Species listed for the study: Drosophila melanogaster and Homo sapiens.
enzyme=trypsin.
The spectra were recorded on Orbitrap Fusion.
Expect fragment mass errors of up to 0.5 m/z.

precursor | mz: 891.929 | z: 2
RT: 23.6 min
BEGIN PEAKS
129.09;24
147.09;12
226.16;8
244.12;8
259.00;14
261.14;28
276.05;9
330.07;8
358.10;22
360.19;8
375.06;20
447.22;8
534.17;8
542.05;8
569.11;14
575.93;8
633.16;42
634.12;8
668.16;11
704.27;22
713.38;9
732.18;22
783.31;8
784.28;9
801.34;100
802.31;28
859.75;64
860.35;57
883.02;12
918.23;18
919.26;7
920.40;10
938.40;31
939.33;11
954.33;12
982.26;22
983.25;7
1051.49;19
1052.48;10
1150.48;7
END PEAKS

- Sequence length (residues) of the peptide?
  16 residues.

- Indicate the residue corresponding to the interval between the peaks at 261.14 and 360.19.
  The spacing comes out at 99.05. That corresponds to valine (V), residue mass 99.07.

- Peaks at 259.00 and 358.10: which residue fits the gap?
  The gap is 99.10, which matches valine (V), residue mass 99.07.

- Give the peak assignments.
  801.34: y8
633.16: b5
938.40: y9
802.31: y8 iso1
261.14: y2
129.09: y1-H2O
732.18: b6
358.10: b3
704.27: y7
982.26: b8
1051.49: y10
259.00: b2
954.33: a8
147.09: y1
883.02: prec-H2O 2+
939.33: y9 iso1
920.40: y9-H2O
1052.48: y10 iso1
713.38: y13 2+
784.28: y8-NH3
330.07: a3
634.12: b5 iso1
244.12: y2-NH3
575.93: y11 2+
534.17: y5
360.19: y3
783.31: y8-H2O
447.22: y4
1150.48: y11
983.25: b8 iso1

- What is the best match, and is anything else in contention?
  (-17.03)-QM(+15.99)VC(+57.02)DVLHPGLSSVNK, 99%